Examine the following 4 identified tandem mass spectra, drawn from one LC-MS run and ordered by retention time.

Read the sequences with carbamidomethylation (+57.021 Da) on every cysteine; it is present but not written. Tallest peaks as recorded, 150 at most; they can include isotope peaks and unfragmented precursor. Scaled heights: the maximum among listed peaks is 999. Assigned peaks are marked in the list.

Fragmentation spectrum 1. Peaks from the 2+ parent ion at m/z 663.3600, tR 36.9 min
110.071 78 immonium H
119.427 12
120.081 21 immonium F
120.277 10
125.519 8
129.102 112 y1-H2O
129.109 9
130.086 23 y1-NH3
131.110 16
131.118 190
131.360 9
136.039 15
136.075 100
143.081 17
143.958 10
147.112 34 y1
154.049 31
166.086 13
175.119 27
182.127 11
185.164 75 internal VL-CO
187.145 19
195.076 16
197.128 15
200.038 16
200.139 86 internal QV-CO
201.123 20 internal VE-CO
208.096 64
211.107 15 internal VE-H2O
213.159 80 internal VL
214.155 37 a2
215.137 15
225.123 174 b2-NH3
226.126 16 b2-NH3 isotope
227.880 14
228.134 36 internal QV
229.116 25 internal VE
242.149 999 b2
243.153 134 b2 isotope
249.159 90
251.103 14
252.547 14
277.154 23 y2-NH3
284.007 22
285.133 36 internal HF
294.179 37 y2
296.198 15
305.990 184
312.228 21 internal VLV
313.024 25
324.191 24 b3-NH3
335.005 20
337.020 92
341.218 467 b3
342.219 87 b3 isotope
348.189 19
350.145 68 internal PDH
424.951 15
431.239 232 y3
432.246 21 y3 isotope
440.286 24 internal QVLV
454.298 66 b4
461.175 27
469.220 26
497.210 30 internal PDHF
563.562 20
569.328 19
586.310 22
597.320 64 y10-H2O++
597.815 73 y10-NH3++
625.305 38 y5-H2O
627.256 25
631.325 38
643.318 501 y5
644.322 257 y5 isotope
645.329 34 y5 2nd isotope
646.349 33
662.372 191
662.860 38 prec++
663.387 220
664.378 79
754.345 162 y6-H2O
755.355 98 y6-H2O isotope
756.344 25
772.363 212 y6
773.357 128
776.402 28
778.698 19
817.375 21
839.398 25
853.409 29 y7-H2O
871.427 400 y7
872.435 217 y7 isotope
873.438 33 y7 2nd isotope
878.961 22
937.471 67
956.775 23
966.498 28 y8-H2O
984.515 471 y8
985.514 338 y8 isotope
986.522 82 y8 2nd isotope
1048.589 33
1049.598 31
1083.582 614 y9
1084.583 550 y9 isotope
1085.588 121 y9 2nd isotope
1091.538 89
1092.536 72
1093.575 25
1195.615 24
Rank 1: IQVLVEPDHFK selected as M+1 [0.90]
Theoretical neutral mass: 1323.7187 Da
Matched intensity: 75%
Species: Homo sapiens

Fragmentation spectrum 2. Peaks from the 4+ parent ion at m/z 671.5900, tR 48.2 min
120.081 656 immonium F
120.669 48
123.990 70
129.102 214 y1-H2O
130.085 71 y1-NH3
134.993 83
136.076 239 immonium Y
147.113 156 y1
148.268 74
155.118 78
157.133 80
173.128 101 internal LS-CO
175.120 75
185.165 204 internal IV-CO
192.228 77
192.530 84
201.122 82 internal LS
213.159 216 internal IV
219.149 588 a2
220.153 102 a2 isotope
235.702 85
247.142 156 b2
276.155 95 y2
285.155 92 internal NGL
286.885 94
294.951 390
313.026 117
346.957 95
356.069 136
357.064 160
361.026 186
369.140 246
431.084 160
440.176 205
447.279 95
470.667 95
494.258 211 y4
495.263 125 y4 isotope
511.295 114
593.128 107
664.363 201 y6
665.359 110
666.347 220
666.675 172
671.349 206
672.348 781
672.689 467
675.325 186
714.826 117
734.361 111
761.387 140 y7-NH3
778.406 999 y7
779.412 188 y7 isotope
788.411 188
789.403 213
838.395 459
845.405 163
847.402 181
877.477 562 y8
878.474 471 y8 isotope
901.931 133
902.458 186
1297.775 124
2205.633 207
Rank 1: VFSDINASHKDYDLSIVNGLFAEK selected as M+1 [0.85]
Theoretical neutral mass: 2681.3337 Da
Matched intensity: 45%
Species: Homo sapiens

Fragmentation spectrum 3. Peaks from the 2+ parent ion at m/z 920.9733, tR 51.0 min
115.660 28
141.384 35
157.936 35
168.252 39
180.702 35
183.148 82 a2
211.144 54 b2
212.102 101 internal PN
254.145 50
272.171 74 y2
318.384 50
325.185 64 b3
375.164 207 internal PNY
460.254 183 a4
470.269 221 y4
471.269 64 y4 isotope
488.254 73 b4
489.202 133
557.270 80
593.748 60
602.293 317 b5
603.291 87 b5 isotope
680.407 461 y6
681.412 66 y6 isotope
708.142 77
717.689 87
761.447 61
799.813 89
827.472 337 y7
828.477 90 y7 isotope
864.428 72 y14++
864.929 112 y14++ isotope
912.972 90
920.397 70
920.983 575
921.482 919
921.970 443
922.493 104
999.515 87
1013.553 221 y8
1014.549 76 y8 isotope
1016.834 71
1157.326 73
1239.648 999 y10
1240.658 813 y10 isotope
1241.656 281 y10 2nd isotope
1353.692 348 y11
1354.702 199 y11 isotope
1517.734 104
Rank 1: LPNYNPEWFPLPTPR [0.99]
Theoretical neutral mass: 1839.9308 Da
Matched intensity: 62%
Species: Homo sapiens

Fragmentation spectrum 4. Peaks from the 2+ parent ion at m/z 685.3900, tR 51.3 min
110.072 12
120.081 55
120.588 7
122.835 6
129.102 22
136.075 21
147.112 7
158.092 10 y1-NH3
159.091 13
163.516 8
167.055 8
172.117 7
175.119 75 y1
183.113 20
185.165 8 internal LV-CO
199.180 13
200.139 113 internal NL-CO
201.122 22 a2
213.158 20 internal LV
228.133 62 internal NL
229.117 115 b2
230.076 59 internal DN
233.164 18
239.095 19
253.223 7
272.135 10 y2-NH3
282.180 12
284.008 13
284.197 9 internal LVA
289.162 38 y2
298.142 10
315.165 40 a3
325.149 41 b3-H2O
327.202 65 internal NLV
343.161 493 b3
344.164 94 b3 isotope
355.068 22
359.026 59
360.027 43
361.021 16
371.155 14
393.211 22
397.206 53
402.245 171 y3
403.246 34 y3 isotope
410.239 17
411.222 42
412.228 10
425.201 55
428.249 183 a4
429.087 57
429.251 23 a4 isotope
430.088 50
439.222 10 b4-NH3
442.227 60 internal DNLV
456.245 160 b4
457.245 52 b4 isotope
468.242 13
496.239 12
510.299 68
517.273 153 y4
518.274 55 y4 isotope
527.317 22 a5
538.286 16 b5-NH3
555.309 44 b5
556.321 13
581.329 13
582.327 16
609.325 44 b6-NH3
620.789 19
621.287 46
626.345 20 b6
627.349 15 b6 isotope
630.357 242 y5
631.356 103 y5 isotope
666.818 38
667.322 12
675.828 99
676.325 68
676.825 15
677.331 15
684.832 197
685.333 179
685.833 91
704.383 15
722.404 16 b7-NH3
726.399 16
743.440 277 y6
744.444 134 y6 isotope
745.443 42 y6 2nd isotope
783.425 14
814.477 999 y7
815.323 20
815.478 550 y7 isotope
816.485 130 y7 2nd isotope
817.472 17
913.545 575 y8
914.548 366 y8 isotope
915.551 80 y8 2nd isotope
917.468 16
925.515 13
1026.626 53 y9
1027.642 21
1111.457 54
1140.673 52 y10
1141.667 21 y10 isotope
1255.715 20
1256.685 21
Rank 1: LDNLVAILDINR selected as M+1 [0.90]
Theoretical neutral mass: 1367.7773 Da
Matched intensity: 76%
Species: Homo sapiens

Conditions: Biological source: Homo sapiens. Proteins were cut into peptides with trypsin. Tandem mass spectra were obtained by HCD.